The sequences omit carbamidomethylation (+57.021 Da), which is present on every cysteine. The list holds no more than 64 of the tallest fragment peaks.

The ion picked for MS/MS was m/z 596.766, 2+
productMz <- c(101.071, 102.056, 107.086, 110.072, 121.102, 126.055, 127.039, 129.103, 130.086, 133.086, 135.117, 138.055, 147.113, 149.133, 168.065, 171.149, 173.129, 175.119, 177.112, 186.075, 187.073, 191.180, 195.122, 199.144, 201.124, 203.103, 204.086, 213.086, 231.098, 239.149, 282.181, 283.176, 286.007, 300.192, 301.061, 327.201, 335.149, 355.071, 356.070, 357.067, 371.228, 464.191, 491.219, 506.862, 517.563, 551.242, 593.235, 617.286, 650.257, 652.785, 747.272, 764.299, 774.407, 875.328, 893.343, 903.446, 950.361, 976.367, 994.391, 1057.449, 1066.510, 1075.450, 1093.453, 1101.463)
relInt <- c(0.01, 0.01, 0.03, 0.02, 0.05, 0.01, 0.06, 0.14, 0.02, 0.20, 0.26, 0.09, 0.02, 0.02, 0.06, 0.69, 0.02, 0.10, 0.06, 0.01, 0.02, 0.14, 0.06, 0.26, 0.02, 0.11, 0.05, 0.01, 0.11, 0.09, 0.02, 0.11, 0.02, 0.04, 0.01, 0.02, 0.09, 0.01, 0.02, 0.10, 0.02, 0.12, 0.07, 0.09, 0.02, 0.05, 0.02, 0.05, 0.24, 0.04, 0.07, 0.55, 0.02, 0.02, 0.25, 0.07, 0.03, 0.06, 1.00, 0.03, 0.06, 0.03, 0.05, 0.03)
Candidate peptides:
1) VVTENGEECR - 0.99
Modifications: only the fixed ones
Theoretical neutral mass: 1191.5190 Da
Matched intensity: 62%
Backbone bonds with an ion: 9 of 9
Neutral mass: 1191.517 Da
Stretches of unproven order: none
Fragment assignments:
y8: 994.391
a2: 171.149
y6: 764.299
b2: 199.144
y7: 893.343
y5: 650.257
y3: 464.191
int. TE-CO: 203.103
int. TE: 231.098
y1: 175.119
y2: 335.149
y6-NH3: 747.272
y9: 1093.453
b3: 300.192
y9-H2O: 1075.450
int. VT: 201.124
y7-H2O: 875.328
int. VT-CO: 173.129
y4: 593.235
b3-H2O: 282.181
int. GE: 187.073
imm. E: 102.056
int. TE-H2O: 213.086

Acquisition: Biological source: Trypanosoma brucei. The proteins had been digested by trypsin. Data acquired on Q Exactive. Processing: isotope clusters collapsed and converted to charge 1; other peaks left as measured.